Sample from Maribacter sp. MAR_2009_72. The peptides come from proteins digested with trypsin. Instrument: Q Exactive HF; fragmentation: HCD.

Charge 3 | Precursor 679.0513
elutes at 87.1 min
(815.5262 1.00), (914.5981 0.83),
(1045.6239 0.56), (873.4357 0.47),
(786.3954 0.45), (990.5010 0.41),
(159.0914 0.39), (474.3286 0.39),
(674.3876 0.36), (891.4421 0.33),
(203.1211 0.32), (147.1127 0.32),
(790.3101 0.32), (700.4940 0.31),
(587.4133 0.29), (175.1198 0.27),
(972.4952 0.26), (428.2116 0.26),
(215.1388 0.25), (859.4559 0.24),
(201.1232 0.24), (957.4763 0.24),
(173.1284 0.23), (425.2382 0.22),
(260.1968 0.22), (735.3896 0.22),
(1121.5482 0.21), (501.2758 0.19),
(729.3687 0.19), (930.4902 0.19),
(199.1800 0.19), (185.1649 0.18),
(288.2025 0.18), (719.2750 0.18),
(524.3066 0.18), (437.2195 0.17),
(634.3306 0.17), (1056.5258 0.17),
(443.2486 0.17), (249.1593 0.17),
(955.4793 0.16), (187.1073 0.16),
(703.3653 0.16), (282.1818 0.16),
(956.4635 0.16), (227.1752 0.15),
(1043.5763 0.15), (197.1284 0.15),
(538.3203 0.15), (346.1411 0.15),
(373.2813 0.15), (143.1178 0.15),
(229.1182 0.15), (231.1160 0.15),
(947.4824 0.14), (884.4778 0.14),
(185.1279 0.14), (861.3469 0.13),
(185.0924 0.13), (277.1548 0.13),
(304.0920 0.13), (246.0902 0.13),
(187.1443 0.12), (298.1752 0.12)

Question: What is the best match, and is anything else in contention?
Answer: SSIKAESTSVMVDIITILK
Est. probability: 99%
Not ruled out: -

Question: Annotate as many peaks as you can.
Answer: 147.1127 -> y1, 173.1284 -> SI-CO internal, 187.1073 -> SV internal, 187.1443 -> y3(2+), 197.1284 -> IT-H2O internal, 199.1800 -> II-CO internal, 201.1232 -> SI internal, 203.1211 -> VM-CO internal, 215.1388 -> IT internal, 227.1752 -> II internal, 229.1182 -> DI internal, 231.1160 -> VM internal, 260.1968 -> y2, 346.1411 -> MVD internal, 373.2813 -> y3, 437.2195 -> b9-H2O(2+), 443.2486 -> DIIT internal, 474.3286 -> y4, 587.4133 -> y5, 700.4940 -> y6, 703.3653 -> b7, 786.3954 -> b8-H2O, 815.5262 -> y7, 873.4357 -> b9-H2O, 891.4421 -> b9, 914.5981 -> y8, 972.4952 -> b10-H2O, 990.5010 -> b10, 1045.6239 -> y9, 1121.5482 -> b11

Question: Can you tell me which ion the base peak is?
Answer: m/z 815.5262 represents y7, namely the last 7 residues (DIITILK), charge 1+.

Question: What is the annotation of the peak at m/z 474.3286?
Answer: The peak at m/z 474.3286 comes from y4, that is, the last 4 residues (TILK), charge 1+.

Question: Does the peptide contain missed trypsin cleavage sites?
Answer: 1, namely after K4.

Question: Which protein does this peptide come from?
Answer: Outer membrane protein OmpA (SAMN05192545_3571, A0ABY0UYE1, Maribacter dokdonensis), residues 350 to 368 (other genes whose proteins hold it: 1).